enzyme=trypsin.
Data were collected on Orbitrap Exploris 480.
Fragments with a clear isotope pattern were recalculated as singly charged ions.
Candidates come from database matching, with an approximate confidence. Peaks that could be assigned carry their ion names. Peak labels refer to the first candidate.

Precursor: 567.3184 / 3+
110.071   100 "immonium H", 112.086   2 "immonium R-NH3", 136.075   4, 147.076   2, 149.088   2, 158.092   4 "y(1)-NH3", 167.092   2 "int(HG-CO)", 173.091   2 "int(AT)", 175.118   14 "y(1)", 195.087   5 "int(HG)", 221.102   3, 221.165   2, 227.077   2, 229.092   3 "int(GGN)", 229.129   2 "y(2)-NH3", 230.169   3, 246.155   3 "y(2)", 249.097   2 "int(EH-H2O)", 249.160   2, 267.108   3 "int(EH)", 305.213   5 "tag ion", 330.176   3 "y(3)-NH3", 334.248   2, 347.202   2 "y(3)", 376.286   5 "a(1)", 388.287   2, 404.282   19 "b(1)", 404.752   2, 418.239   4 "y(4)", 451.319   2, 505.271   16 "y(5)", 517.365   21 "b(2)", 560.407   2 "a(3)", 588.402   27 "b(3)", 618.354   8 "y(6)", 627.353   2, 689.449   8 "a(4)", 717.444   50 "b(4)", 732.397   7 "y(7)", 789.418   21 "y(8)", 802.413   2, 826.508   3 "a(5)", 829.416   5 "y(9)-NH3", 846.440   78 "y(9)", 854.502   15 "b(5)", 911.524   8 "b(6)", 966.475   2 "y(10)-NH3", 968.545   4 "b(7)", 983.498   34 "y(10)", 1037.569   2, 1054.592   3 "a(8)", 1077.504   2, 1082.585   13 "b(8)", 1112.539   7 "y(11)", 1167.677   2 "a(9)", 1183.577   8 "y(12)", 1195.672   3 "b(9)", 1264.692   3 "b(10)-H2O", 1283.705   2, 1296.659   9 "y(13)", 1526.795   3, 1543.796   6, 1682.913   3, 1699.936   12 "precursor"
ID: [+304.2071]-VLAEHGGNISATAR
Match probability: 99%
Elemental formula: C66[13C]7H123N21[15N]2O23
Matched intensity: 92%
Backbone bonds with an ion: 13 of 13
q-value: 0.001
Stretches of unproven order: none